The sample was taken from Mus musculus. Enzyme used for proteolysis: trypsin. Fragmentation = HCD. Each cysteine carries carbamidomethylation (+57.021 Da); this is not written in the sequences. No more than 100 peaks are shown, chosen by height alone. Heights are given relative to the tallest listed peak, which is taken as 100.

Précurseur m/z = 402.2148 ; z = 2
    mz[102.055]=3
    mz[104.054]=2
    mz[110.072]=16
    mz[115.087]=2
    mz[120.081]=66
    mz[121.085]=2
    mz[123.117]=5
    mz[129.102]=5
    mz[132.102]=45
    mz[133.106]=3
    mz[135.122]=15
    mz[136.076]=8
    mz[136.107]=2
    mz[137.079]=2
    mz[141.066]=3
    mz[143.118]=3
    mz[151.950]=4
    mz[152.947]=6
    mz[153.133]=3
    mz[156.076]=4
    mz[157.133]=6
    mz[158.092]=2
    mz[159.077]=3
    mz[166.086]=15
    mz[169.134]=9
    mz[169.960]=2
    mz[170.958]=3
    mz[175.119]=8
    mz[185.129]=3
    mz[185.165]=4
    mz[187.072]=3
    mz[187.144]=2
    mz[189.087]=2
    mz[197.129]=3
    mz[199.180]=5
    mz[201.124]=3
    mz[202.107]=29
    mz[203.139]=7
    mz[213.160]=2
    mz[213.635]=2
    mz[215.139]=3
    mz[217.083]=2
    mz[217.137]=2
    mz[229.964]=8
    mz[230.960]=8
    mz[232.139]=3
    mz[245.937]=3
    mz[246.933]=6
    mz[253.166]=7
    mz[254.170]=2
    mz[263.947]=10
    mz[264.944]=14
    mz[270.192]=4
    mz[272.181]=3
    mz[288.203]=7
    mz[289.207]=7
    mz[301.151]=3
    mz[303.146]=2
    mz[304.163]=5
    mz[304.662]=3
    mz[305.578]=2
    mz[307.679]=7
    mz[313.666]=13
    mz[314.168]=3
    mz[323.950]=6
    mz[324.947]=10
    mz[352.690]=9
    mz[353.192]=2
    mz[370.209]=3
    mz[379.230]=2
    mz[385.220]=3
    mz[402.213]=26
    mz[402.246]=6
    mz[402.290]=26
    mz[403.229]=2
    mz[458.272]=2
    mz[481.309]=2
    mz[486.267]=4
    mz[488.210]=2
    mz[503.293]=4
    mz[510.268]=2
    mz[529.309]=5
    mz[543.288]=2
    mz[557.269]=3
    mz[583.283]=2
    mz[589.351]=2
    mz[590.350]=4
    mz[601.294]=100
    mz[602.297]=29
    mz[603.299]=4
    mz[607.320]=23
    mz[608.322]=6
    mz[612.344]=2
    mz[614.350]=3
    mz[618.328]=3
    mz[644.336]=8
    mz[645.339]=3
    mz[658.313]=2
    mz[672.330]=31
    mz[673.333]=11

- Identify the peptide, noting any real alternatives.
  1. IRDTDAL, probability 95%

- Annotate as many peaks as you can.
  132.102 y1 +L, 203.139 y2 +A, 270.192 b2 +IR, 385.220 b3 +D, 486.267 b4 +T, 601.294 b5 +D, 301.151 b5^2, 672.330 b6 +A, 185.129 y2-H2O, 253.166 b2-NH3, 583.283 b5-H2O, 458.272 a4, 644.336 a6, 488.210 RDTD internal, 133.106 y1 M+1, 254.170 b2-NH3 M+1, 602.297 b5 M+1, 603.299 b5 M+2, 645.339 a6 M+1, 673.333 b6 M+1